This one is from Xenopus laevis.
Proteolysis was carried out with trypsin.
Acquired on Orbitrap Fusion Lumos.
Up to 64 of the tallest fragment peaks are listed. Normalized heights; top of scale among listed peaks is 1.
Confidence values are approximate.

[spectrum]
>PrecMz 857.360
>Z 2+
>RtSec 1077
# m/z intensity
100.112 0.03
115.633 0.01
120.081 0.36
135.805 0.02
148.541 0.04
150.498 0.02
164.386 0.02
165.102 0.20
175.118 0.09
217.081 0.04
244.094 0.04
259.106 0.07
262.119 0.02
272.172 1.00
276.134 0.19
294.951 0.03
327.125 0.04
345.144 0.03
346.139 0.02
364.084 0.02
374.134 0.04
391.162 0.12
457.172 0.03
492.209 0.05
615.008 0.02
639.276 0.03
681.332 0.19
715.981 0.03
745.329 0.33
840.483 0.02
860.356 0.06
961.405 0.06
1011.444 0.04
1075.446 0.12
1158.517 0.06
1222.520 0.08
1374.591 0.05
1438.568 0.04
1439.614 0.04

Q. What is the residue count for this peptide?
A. Peptide length = 14 residues.

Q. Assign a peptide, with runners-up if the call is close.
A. FQDTFNTDPNM(ox)DPR
Posterior probability: 99%

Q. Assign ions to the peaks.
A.
- immonium F, 120.081
- y1, 175.118
- internal-DT, 217.081
- internal-QD, 244.094
- b2-17, 259.106
- internal-FN, 262.119
- y2, 272.172
- b2, 276.134
- b3-17, 374.134
- b3, 391.162
- b4, 492.209
- b5, 639.276
- y6-64, 681.332
- y6, 745.329
- y7, 860.356
- y8, 961.405
- y9-64, 1011.444
- y9, 1075.446
- y10-64, 1158.517
- y10, 1222.520
- y12-64, 1374.591